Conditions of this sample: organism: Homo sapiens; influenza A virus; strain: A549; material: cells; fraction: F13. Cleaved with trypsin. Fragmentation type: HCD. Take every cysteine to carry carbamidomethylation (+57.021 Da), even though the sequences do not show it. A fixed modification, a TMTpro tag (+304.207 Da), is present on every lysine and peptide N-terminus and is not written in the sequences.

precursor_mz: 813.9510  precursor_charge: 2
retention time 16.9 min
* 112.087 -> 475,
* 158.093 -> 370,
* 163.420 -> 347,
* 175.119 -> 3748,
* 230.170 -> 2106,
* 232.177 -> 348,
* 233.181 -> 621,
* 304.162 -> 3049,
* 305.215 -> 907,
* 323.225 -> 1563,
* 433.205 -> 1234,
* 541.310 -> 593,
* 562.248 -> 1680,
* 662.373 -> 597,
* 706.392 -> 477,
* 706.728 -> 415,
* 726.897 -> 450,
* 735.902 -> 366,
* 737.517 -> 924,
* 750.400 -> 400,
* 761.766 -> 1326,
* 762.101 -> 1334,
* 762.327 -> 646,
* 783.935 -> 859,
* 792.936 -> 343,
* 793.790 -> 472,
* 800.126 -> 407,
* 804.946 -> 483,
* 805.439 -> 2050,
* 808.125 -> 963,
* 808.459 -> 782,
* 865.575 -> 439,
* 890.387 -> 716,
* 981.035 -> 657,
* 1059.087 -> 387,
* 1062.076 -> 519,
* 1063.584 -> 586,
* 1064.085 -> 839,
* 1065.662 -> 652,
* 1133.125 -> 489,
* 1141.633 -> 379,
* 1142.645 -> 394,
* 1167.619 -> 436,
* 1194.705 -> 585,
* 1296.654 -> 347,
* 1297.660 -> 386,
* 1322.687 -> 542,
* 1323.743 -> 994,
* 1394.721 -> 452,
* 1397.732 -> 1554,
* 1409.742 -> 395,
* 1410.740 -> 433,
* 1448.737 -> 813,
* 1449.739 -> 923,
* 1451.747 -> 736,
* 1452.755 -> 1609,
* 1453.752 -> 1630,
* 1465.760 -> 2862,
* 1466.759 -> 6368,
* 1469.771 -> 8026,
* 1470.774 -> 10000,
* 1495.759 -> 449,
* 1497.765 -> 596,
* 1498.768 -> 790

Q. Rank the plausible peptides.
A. {"KQAEEEER": "very high"}

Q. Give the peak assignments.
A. 175.119 [y(1)] | 304.162 [y(2)] | 433.205 [y(3)] | 562.248 [y(4)] | 762.327 [y(6)] | 890.387 [y(7)] | 737.517 [b(1)] | 865.575 [b(2)] | 1065.662 [b(4)] | 1194.705 [b(5)] | 1323.743 [b(6)] | 662.373 [b(6)^2] | 726.897 [b(7)^2] | 158.093 [y(1)-17] | 804.946 [precursor-18^2] | 805.439 [precursor-17^2] | 112.087 [imm R-17] | 305.215 [intact tag]